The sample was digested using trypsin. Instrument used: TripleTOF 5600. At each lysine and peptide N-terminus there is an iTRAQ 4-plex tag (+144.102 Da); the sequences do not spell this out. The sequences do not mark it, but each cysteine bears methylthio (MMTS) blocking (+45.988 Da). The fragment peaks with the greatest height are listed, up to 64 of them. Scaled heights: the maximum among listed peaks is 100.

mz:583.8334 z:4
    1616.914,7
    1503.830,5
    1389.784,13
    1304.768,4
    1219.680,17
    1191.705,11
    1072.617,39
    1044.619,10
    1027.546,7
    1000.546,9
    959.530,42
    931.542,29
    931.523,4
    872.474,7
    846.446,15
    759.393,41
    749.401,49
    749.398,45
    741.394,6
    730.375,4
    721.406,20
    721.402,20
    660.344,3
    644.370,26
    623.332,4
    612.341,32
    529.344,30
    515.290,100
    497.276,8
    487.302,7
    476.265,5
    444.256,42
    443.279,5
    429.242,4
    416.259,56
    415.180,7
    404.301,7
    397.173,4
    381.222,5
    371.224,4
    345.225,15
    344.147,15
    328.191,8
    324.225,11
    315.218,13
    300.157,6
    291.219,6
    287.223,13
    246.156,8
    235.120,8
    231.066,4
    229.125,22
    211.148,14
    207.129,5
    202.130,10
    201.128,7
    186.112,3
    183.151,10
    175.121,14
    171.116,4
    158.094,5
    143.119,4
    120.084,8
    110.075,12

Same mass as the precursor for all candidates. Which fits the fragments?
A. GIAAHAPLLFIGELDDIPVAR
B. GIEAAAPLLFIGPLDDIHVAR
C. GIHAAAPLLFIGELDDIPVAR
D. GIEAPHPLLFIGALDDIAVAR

Best fit: D
Ion types: b and y; matched: 6 for A, 7 for B, 6 for C and 20 for D.

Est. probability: 99%
Peak assignments: {"y1": 175.121, "y2": 246.156, "y3": 345.225, "y4": 416.259, "y5": 529.344, "y6": 644.370, "y7": 759.393, "y8": 872.474, "y10": 1000.546, "b1": 202.130, "b2": 315.218, "b3": 444.256, "b4": 515.290, "b5": 612.341, "b6": 749.401, "b7": 846.446, "b8": 959.530, "b9": 1072.617, "b10": 1219.680, "b12": 1389.784, "y1-NH3": 158.094, "y2-NH3": 229.125, "y3-NH3": 328.191, "y7-H2O": 741.394, "b4-H2O": 497.276, "a2": 287.223, "a6": 721.406, "a8": 931.542, "a9": 1044.619, "internal-PLL": 324.225, "internal-ALDD": 415.180}